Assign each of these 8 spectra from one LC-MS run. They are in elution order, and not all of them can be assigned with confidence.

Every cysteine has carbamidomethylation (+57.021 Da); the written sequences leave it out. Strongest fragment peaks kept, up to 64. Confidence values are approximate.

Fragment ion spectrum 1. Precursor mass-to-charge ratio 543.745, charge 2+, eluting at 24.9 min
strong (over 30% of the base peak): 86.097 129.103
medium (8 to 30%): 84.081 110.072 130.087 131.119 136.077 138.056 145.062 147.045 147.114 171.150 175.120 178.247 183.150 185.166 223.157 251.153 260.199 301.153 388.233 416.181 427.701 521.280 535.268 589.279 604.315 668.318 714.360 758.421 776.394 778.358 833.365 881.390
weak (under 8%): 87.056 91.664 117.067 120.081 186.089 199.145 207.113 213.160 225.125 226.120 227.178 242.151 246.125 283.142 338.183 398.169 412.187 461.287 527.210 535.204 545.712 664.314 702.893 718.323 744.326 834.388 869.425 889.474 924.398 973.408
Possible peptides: no confident match
Measured neutral mass: 1085.475 Da

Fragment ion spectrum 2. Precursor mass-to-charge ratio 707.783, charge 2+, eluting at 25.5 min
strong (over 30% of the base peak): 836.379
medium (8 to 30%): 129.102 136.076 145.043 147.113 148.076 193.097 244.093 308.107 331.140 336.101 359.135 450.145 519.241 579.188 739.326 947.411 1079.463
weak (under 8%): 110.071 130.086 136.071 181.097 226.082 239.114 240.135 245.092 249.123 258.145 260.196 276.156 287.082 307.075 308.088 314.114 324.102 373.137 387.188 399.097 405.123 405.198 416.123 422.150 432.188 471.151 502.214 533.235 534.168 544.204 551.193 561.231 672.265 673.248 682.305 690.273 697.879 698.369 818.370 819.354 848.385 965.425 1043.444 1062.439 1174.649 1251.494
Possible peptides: unidentified
Measured neutral mass: 1413.551 Da

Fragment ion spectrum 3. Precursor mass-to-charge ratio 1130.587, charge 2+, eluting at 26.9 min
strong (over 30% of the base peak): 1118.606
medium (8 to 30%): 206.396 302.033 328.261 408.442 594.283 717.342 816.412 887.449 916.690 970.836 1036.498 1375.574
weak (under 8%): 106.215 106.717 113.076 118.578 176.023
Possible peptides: no confident match
Measured neutral mass: 2259.159 Da

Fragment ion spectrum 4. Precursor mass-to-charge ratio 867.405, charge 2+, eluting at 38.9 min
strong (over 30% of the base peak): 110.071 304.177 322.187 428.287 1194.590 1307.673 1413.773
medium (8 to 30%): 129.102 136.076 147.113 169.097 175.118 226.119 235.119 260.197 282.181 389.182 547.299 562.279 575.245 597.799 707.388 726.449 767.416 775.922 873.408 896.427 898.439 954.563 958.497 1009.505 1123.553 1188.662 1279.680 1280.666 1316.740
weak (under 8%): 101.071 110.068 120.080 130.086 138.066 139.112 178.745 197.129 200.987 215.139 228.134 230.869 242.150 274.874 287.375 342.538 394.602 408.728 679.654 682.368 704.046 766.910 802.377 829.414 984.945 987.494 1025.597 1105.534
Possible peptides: no reliable match
Measured neutral mass: 1732.795 Da

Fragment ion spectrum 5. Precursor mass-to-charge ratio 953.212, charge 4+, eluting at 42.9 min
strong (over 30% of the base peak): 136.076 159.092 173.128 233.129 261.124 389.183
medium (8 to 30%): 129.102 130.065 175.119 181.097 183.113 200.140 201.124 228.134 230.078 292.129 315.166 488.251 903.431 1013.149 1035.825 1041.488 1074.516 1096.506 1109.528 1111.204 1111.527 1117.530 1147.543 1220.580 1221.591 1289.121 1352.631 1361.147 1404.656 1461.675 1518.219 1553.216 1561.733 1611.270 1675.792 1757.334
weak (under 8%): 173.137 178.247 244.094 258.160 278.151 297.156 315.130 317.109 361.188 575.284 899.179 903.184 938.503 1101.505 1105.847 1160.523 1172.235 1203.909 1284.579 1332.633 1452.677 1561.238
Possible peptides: no peptide assigned
Measured neutral mass: 3808.819 Da

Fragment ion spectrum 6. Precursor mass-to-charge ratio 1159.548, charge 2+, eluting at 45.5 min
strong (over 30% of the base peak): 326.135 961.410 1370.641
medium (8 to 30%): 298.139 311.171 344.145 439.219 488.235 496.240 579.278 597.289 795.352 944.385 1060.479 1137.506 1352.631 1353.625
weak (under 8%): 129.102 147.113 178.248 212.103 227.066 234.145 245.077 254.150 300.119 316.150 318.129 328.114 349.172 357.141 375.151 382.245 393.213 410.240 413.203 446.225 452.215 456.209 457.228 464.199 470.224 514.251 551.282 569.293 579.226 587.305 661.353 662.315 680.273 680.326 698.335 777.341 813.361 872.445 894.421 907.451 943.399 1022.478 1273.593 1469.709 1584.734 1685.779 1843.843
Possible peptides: none found
Measured neutral mass: 2317.081 Da

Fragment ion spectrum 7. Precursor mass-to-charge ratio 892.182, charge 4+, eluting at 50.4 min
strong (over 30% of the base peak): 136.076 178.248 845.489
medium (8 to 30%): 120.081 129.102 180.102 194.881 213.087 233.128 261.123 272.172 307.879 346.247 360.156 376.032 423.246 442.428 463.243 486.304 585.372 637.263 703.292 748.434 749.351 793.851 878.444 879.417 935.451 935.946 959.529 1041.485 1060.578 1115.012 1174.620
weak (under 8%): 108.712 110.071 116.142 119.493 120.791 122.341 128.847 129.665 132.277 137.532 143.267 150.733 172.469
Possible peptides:
#1 LM(+15.99)GM(+15.99)GIFCHELGHALGLPDFYNTNPYVTLPR, 90%
Modified residues: oxidation on M2 and oxidation on M4 | Elemental formula: C161H241N41O45S3 | Measured neutral mass: 3564.699 Da
What each peak is: 272.172 y2 +PR, 486.304 y4 +TL, 585.372 y5 +V, 748.434 y6 +Y, 845.489 y7 +P, 423.246 y7++, 959.529 y8 +N, 1060.578 y9 +T, 1174.620 y10 +N, 261.123 b2 +LM(+15.99), 793.851 b14++, 935.451 b17++ +LGL, 1041.485 b19++ +PD, 1115.012 b20++ +F, 233.128 a2, 213.087 internal-PD, 360.156 internal-PDF, 637.263 internal-PDFYN, 110.071 Imm-H, 120.081 Imm-F, 136.076 Imm-Y, 935.946 b17++ isotope

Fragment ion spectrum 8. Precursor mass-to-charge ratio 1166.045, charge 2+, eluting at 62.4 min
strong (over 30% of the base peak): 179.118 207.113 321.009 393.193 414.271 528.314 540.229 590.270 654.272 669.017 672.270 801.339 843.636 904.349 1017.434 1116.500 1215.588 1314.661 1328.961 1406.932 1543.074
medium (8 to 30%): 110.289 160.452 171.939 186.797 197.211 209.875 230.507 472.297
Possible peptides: unidentified
Measured neutral mass: 2330.075 Da

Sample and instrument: Organism: Prevotella intermedia ATCC 25611 = DSM 20706. Conditions of this sample: strain: ATCC 25611. Digestion: trypsin. The peptides were measured on Orbitrap Fusion Lumos.